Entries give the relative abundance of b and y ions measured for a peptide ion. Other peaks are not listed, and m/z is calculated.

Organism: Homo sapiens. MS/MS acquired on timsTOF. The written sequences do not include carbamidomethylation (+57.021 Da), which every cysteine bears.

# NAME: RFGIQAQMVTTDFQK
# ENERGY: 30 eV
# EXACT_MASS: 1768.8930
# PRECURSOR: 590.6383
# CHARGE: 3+
#m/z (Th) | RelativeIntensity | annotation
361.20 | 369 | b3
401.22 | 491 | b7^2
422.24 | 257 | y3
466.74 | 374 | b8^2
474.28 | 1000 | b4
485.24 | 369 | y8^2
537.27 | 238 | y4
566.80 | 486 | b10^2
602.34 | 967 | b5
638.31 | 617 | y5
673.38 | 276 | b6
739.36 | 495 | y6
801.44 | 416 | b7
838.43 | 346 | y7
932.48 | 360 | b8
969.47 | 112 | y8
1031.55 | 323 | b9
1097.53 | 178 | y9
1168.57 | 649 | y10
$$$$

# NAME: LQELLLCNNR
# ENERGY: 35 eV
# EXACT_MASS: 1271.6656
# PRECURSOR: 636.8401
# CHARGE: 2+
#m/z (Th) | RelativeIntensity | annotation
242.15 | 338 | b2
371.19 | 522 | b3
403.20 | 266 | y3
484.28 | 185 | b4
563.24 | 248 | y4
597.36 | 441 | b5
676.32 | 1000 | y5
789.40 | 667 | y6
902.49 | 167 | y7
984.52 | 266 | b8
1031.53 | 667 | y8
$$$$

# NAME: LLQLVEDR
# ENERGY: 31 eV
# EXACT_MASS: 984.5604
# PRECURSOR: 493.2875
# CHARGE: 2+
#m/z (Th) | RelativeIntensity | annotation
175.12 | 31 | y1
227.18 | 40 | b2
290.15 | 101 | y2
355.23 | 93 | b3
419.19 | 232 | y3
468.32 | 48 | b4
518.26 | 460 | y4
631.34 | 717 | y5
759.40 | 1000 | y6
872.48 | 226 | y7
$$$$

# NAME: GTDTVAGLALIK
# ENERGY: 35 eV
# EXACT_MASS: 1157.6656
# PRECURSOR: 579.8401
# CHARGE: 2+
#m/z (Th) | RelativeIntensity | annotation
260.20 | 226 | y2
373.28 | 228 | y3
375.15 | 335 | b4
444.32 | 390 | y4
474.22 | 84 | b5
545.26 | 111 | b6
557.40 | 291 | y5
602.28 | 111 | b7
614.42 | 200 | y6
685.46 | 1000 | y7
715.36 | 122 | b8
784.53 | 240 | y8
786.40 | 117 | b9
885.58 | 197 | y9
1000.60 | 151 | y10
$$$$

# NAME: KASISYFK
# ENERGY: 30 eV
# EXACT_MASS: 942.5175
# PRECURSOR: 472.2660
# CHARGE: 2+
#m/z (Th) | RelativeIntensity | annotation
294.18 | 720 | y2
400.26 | 97 | b4
457.24 | 968 | y3
487.29 | 505 | b5
544.28 | 613 | y4
650.35 | 817 | b6
657.36 | 699 | y5
744.39 | 860 | y6
797.42 | 118 | b7
815.43 | 1000 | y7
$$$$

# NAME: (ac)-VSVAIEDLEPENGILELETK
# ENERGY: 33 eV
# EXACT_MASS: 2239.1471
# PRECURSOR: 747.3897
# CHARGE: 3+
#m/z (Th) | RelativeIntensity | annotation
573.31 | 646 | y10^2
742.90 | 461 | y13^2
756.38 | 603 | b7
800.41 | 610 | y14^2
864.93 | 780 | y15^2
1016.56 | 1000 | y9
1145.60 | 78 | y10
$$$$

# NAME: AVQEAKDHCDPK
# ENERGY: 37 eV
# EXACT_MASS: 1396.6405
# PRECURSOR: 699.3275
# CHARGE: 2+
#m/z (Th) | RelativeIntensity | annotation
244.17 | 862 | y2
299.17 | 752 | b3
428.21 | 688 | b4
499.25 | 504 | b5
519.22 | 633 | y4
742.37 | 413 | b7
771.31 | 596 | y6
879.43 | 1000 | b8
899.40 | 707 | y7
970.44 | 110 | y8
1039.46 | 486 | b9
1099.48 | 83 | y9
1154.49 | 422 | b10
$$$$